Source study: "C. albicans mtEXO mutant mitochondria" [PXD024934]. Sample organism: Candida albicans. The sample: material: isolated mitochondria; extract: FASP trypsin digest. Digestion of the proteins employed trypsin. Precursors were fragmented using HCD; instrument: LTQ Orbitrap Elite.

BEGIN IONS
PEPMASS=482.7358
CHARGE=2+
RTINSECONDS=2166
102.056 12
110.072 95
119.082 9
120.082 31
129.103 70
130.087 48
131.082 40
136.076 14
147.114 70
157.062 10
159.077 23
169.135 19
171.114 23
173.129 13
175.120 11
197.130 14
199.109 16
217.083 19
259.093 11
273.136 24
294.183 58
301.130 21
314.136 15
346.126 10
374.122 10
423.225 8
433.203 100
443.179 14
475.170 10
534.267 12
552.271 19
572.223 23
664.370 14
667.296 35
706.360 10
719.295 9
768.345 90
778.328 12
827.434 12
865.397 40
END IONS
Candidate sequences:
1. VPTDEEFK, probability 0.99
Mods: none
Elemental formula: C43H65N9O16
Theoretical neutral mass: 963.4549 Da
Precursor mass error: +2.2 ppm
Backbone bonds with an ion: 7 of 7
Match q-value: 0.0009
Protein match: Uncharacterized protein (CAALFM_C202310WA, A0A1D8PGJ9)
Taxon: Candida albicans
What each peak is:
147.114: y1
294.183: y2
423.225: y3
552.271: y4
667.296: y5
768.345: y6
865.397: y7
433.203: y7(2+)
197.130: b2
129.103: y1-18
130.087: y1-17
169.135: a2
171.114: int PT-28
199.109: int PT
217.083: int TD
259.093: int EE
314.136: int PTD
346.126: int TDE
374.122: int DEE
443.179: int PTDE
475.170: int TDEE
572.223: int PTDEE
719.295: int PTDEEF
102.056: Imm-E
120.082: Imm-F